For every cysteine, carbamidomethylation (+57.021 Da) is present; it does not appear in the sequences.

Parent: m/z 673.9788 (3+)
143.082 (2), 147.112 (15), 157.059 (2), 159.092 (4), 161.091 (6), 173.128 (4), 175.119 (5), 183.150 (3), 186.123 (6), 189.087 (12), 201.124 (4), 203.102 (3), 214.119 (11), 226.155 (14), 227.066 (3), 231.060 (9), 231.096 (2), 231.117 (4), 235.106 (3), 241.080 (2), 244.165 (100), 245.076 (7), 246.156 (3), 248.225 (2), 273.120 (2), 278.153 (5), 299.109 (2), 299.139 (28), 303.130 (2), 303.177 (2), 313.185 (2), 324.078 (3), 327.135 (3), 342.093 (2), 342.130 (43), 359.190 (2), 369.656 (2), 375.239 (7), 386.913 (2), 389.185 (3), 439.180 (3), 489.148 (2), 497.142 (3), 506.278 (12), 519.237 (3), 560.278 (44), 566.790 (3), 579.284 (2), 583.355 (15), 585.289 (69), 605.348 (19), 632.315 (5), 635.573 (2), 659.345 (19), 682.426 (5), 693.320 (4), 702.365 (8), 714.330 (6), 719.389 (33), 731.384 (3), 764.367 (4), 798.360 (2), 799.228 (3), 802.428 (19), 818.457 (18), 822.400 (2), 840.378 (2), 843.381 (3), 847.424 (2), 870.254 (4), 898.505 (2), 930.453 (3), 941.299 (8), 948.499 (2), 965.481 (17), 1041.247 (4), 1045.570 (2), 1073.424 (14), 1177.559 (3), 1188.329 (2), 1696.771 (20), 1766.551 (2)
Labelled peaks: 147.112 y1; 244.165 y2; 359.190 y3; 585.289 y5; 714.330 y6; 843.381 y7; 1073.424 y9; 375.239 b3; 506.278 b4; 605.348 b5; 303.177 b5^2+; 719.389 b6; 818.457 b7; 1177.559 b10; 226.155 y2-18; 702.365 b6-17; 186.123 internal VN-28; 214.119 internal VN; 227.066 internal ED-18; 231.060 internal DD; 231.117 internal VM; 245.076 internal ED; 313.185 internal VNV; 342.130 internal PED; 439.180 internal PEDP; 489.148 internal EDDE
Rank 1: KFVMVNVEDDEEPEDPK (confidence 0.99)
Modified residues: none; Chemical formula: C87H134N20O33S; Matched intensity: 56%; Cleavages seen: 12 of 16; Protein match: Thioredoxin domain-containing protein (txdc-12.2, Q9N5S7); Observed mass: 2018.915 Da

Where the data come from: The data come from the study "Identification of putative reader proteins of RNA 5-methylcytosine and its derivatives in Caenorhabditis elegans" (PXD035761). The biological source of the sample is Caenorhabditis elegans. Protease used: trypsin. The instrument in this experiment was Q Exactive. The software merged each recognised isotope cluster into one peak at charge 1.